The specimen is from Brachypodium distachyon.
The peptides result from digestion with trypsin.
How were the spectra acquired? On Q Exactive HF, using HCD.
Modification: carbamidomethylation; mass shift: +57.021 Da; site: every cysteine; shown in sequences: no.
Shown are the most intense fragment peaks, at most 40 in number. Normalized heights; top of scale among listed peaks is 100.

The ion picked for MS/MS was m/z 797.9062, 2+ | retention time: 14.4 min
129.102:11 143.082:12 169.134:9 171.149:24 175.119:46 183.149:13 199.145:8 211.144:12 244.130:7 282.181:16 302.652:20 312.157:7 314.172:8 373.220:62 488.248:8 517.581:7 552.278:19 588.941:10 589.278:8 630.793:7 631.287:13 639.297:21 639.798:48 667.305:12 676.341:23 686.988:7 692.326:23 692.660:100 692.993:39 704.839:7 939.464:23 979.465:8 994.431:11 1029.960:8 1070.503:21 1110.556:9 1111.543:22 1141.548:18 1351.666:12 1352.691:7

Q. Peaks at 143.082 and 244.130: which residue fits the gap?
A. The step is 101.048; threonine (T) has residue mass 101.048 and matches it.

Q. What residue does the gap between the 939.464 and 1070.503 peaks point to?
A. Here the gap is 131.039, a match for methionine (M) with its residue mass of 131.040.

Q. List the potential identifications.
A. AATPLAMGSGHIDPTR (0.99)

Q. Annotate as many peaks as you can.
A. 373.220 (y3); 175.119 (y1); 676.341 (y13++); 939.464 (y9); 1070.503 (y10); 1141.548 (y11); 282.181 (internal PLA); 1351.666 (y13); 143.082 (b2); 488.248 (y4); 244.130 (b3)

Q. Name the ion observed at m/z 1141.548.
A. m/z 1141.548 is identified as y11, representing the last 11 residues (AMGSGHIDPTR), charge 1+.

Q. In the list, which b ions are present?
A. b2 and b3.